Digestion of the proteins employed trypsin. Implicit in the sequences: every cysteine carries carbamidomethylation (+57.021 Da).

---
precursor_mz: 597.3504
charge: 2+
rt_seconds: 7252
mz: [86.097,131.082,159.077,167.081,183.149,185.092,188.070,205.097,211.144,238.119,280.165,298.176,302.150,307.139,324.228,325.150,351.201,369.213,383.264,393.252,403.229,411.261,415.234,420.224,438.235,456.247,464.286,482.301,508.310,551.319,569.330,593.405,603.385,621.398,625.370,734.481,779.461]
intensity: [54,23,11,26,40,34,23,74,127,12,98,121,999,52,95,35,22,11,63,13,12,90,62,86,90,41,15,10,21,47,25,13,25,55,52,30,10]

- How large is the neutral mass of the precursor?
  A neutral mass of 1192.686 Da follows from (m/z − 1.00728) × 2.

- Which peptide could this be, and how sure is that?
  {"SAPSLIPLLPW": "99%"}

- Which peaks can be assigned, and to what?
  86.097 immonium L/I | 131.082 a(2)+ | 159.077 b(2)+ | 167.081 PS-H2O internal | 183.149 IP-CO internal | 185.092 PS internal | 205.097 y(1)+ | 211.144 IP internal | 238.119 b(3)-H2O+ | 280.165 PSL-H2O internal | 298.176 PSL internal | 302.150 y(2)+ | 324.228 LIP internal | 325.150 b(4)-H2O+ | 369.213 APSL internal | 411.261 PSLI internal | 415.234 y(3)+ | 438.235 b(5)-H2O+ | 456.247 b(5)+ | 508.310 PSLIP internal | 551.319 b(6)-H2O+ | 569.330 b(6)+ | 621.398 PSLIPL internal | 625.370 y(5)+ | 779.461 b(8)+

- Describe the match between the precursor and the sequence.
  Error +0.5 ppm vs. calculated m/z 597.3501.

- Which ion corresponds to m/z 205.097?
  Identity of m/z 205.097: y(1)+ - the last residue (W), charge 1+.